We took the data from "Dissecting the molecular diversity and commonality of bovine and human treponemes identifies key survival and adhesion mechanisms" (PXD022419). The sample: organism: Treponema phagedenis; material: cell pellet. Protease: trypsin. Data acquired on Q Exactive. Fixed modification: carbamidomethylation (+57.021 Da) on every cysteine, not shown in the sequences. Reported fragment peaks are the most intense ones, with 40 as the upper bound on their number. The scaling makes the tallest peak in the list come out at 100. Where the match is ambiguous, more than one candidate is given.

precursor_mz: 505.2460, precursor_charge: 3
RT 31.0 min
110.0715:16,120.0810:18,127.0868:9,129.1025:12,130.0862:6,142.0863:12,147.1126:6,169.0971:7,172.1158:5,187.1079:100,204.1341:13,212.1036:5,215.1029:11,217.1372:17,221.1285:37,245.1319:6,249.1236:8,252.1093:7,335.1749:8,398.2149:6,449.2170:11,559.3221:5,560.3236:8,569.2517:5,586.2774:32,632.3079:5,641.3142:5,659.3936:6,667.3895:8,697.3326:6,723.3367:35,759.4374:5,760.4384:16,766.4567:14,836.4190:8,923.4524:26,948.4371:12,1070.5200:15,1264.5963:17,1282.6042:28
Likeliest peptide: DVQTFSLHHNMGK (99%)
Calculated monoisotopic mass: 1512.7143 Da
Precursor error: +1.2 ppm
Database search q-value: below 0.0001
Order not fixed by the main ion series: D1-V2, Q3-T4
Peak assignments:
110.0715: imm(H)
120.0810: imm(F)
129.1025: y1-H2O
130.0862: y1-NH3
147.1126: y1
187.1079: a2
204.1341: y2
215.1029: b2
221.1285: internal TF-CO
249.1236: internal TF
252.1093: internal HN
335.1749: y3
449.2170: y4
569.2517: y5-NH3
586.2774: y5
641.3142: y11-H2O(2+)
723.3367: y6
836.4190: y7
923.4524: y8
1070.5200: y9
1282.6042: y11-NH3